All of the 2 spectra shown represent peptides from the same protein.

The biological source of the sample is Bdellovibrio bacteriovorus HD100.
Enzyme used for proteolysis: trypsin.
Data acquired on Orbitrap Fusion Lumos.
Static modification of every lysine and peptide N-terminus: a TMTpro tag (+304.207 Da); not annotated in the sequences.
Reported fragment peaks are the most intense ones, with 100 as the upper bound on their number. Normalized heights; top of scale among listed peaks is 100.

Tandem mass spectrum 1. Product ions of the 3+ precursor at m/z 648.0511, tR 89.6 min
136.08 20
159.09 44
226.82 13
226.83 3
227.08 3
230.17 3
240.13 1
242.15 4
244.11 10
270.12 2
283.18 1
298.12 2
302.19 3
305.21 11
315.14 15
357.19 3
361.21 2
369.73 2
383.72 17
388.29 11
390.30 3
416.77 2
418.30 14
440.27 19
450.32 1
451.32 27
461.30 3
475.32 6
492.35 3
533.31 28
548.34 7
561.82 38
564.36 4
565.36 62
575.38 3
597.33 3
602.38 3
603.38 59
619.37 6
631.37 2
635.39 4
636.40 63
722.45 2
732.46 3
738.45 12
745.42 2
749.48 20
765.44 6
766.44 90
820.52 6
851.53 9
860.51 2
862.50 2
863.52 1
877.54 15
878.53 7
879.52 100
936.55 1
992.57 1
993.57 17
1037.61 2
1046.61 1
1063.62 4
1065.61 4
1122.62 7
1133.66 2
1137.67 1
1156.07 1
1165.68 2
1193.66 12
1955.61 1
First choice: IGQYLWGALANK
How sure: confident
Also possible: n/a
Peak annotations:
y_1 451.32
y_2 565.36
y_2++ 283.18
y_3 636.40
y_4 749.48
y_5 820.52
y_6 877.54
y_7 1063.62
b_1 418.30
b_2 475.32
b_3 603.38
b_4 766.44
b_5 879.52
b_6 1065.61
b_7 1122.62
b_8 1193.66
y_2-NH3 548.34
y_3-NH3 619.37
y_4-NH3 732.46
y_6-NH3 860.51
b_5-NH3 862.50
a_1 390.30
a_3 575.38
a_4 738.45
a_5 851.53
a_6 1037.61
int. GAL 242.15
int. WG 244.11
int. WGA 315.14
int. LWG 357.19
Imm-Y 136.08
Imm-W 159.09
cleaved tag 305.21

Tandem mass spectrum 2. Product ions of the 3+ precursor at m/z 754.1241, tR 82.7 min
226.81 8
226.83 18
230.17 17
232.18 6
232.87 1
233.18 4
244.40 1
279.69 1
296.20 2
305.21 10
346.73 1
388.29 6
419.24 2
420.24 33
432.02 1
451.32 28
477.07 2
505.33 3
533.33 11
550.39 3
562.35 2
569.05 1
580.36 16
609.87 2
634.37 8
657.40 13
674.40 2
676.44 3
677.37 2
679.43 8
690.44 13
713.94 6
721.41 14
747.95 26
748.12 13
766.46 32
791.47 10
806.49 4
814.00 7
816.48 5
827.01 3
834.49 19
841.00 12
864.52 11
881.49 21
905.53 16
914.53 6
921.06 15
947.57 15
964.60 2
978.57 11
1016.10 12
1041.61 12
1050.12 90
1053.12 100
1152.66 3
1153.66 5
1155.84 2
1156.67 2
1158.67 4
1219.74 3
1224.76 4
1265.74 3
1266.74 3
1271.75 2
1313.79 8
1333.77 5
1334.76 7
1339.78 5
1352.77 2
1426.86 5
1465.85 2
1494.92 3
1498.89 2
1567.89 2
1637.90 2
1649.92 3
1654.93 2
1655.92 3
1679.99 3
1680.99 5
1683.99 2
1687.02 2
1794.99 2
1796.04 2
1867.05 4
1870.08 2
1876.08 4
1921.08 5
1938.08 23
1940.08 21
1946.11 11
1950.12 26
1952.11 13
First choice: DITSLIKDSVEK
How sure: confident
Also possible: n/a
Peak annotations:
y_1 451.32
y_2 580.36
y_3 679.43
y_4 766.46
y_5 881.49
y_6 1313.79
y_6++ 657.40
y_7++ 713.94
y_9++ 814.00
y_10++ 864.52
y_11++ 921.06
b_1 420.24
b_2 533.33
b_3 634.37
b_4 721.41
b_5 834.49
b_6 947.57
b_7++ 690.44
b_8++ 747.95
b_9++ 791.47
b_10 1680.99
b_10++ 841.00
b_11++ 905.53
y_2-H2O 562.35
b_5-H2O 816.48
a_2 505.33
a_5 806.49
precursor-H2O+++ 748.12
cleaved tag 305.21

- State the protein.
  Chemotaxis protein (Bd0663, Q6MQ24).

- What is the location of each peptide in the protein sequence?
  IGQYLWGALANK (67-78), DITSLIKDSVEK (377-388).

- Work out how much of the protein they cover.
  They cover 4% of the protein, 24 of its 549 residues.